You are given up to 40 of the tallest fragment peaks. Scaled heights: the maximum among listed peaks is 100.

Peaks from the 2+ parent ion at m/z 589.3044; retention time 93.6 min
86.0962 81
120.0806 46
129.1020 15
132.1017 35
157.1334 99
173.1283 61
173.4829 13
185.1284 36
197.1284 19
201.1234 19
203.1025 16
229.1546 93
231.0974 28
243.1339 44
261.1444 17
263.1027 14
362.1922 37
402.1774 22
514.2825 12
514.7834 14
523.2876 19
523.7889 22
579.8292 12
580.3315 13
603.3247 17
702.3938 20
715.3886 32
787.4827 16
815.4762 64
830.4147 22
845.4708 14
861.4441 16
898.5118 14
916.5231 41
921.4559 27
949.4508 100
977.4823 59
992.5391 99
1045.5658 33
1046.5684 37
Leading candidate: SLFDSRGWPL
Match probability: 99%
Lower-ranked matches: n/a
Modifications: none
Molecular formula: C55H80N14O15
Calculated mass: 1176.5928 Da
Error: +1.3 ppm
Matched intensity: 41%
Backbone bonds with an ion: 5 of 9
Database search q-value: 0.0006
Protein: Zinc finger SWIM domain-containing protein 6 (ZSWIM6, Q9HCJ5)
Position in protein: 552-561
Organism: Homo sapiens
Residues the ladder does not order: S1-L2, S5-W8
Matched peaks:
Imm-L/I	86.0962
Imm-F	120.0806
y1	132.1017
a2	173.1283
b2	201.1234
y2	229.1546
y6	715.3886
y7	830.4147
a8	921.4559
b8	949.4508
y8	977.4823
Likely interfering peptide: AIFDRVLTEL/2 at m/z 588.84, with b2 185.1284, y2 261.1444, y3 362.1922, b5 603.3247, b6 702.3938, b7 815.4762, y7 845.4708, b8 916.5231, y8 992.5391, b9 1045.5658

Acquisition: This one is from Homo sapiens. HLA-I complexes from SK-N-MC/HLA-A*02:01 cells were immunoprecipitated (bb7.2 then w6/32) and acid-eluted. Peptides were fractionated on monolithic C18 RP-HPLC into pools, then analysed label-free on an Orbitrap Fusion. Sample conditions: run type: fraction series; strain: SK-N-MC expressing HLA-A*02:01; material: cells; health: Ewing sarcoma; treatment: interferon gamma; dose: 100 IU/mL; time: 24 h; extract: HLA class I peptides (bb7.2 immunoprecipitation); fraction: 6. Take into account that no protease digestion was applied to these peptides. Mass spectrometer Orbitrap Fusion, fragmentation HCD.